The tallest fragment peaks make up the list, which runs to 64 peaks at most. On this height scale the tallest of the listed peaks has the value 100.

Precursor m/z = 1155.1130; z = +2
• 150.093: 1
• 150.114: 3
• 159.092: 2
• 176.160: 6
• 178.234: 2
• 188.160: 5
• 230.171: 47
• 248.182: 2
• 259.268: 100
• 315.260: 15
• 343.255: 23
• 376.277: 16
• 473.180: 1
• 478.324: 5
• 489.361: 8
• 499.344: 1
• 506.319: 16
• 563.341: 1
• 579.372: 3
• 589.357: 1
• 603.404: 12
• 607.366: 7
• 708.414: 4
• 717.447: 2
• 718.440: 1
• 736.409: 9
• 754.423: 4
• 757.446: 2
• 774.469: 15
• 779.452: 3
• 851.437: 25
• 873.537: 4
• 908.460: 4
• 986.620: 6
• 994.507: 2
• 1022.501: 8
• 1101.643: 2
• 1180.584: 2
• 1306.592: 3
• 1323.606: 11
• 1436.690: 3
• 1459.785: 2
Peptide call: [TMT6plex]-LYTEDGNWDLVGNNLK[TMT6plex]
Confidence: near certain
Chemical formula: C98[13C]8H163N23[15N]2O32
Precursor error: +0.4 ppm
Protein match: Catalase X (katX, P94377)
Location: 149-164
Observed mass: 2308.211 Da
Order not shown by the fragments: none
Annotated peaks:
• 150.093: 1 <none>
• 150.114: 3 <none>
• 159.092: 2 <imm W>
• 176.160: 6 <none>
• 178.234: 2 <none>
• 188.160: 5 <none>
• 230.171: 47 <whole tag>
• 248.182: 2 <none>
• 259.268: 100 <none>
• 315.260: 15 <a_1>
• 343.255: 23 <b_1>
• 376.277: 16 <y_1>
• 473.180: 1 <int(DGNW)>
• 478.324: 5 <a_2>
• 489.361: 8 <y_2>
• 499.344: 1 <none>
• 506.319: 16 <b_2>
• 563.341: 1 <none>
• 579.372: 3 <a_3>
• 589.357: 1 <b_3-H2O>
• 603.404: 12 <y_3>
• 607.366: 7 <b_3>
• 708.414: 4 <a_4>
• 717.447: 2 <y_4>
• 718.440: 1 <none>
• 736.409: 9 <b_4>
• 754.423: 4 <none>
• 757.446: 2 <y_5-NH3>
• 774.469: 15 <y_5>
• 779.452: 3 <none>
• 851.437: 25 <b_5>
• 873.537: 4 <y_6>
• 908.460: 4 <b_6>
• 986.620: 6 <y_7>
• 994.507: 2 <a_7>
• 1022.501: 8 <b_7>
• 1101.643: 2 <y_8>
• 1180.584: 2 <none>
• 1306.592: 3 <b_9-NH3>
• 1323.606: 11 <b_9>
• 1436.690: 3 <b_10>
• 1459.785: 2 <none>

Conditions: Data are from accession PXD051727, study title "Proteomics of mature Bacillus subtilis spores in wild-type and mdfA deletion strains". Sample: Bacillus subtilis PY79. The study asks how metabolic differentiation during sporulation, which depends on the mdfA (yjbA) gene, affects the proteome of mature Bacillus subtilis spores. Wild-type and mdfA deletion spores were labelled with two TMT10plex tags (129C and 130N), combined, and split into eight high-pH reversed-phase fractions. The sample: strain: PY79; material: mature spores; extract: high pH reversed-phase peptide fraction; fraction: 4. The proteins underwent trypsin digestion. Acquired on Orbitrap Fusion.